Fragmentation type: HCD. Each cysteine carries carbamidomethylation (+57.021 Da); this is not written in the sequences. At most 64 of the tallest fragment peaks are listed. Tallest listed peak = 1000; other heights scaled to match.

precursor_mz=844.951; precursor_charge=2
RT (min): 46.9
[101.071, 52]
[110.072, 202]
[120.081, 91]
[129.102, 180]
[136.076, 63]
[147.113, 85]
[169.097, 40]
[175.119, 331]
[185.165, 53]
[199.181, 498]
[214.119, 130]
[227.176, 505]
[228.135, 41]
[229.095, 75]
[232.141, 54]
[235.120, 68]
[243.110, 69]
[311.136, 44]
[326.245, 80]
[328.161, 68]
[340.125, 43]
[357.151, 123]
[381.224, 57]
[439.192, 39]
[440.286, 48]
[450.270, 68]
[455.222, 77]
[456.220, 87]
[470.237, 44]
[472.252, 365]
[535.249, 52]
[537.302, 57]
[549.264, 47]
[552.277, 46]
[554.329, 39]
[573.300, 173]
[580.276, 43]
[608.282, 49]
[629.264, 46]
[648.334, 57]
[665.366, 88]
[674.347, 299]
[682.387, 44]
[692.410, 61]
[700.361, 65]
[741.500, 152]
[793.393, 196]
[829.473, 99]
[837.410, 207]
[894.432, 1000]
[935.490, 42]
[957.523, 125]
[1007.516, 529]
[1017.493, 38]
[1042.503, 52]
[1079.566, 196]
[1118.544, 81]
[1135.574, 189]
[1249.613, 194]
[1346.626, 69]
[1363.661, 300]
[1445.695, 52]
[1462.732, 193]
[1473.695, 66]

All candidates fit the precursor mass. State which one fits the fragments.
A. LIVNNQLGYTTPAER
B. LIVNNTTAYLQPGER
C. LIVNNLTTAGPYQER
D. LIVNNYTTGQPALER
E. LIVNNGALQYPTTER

LIVNNQLGYTTPAER, candidate A.

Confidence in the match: confident
Identified fragments: 175.119 y1, 472.252 y4, 573.300 y5, 674.347 y6, 837.410 y7, 894.432 y8, 1007.516 y9, 1135.574 y10, 1249.613 y11, 1363.661 y12, 1462.732 y13, 227.176 b2, 326.245 b3, 440.286 b4, 554.329 b5, 682.387 b6, 455.222 y4-17, 1118.544 y10-17, 1346.626 y12-17, 1445.695 y13-17, 537.302 b5-17, 665.366 b6-17, 199.181 a2, 169.097 internal PA, 214.119 internal VN, 229.095 internal NN, 243.110 internal NQ, 328.161 internal VNN, 357.151 internal NNQ, 456.220 internal VNNQ, 470.237 internal NNQL, 101.071 Imm-Q, 136.076 Imm-Y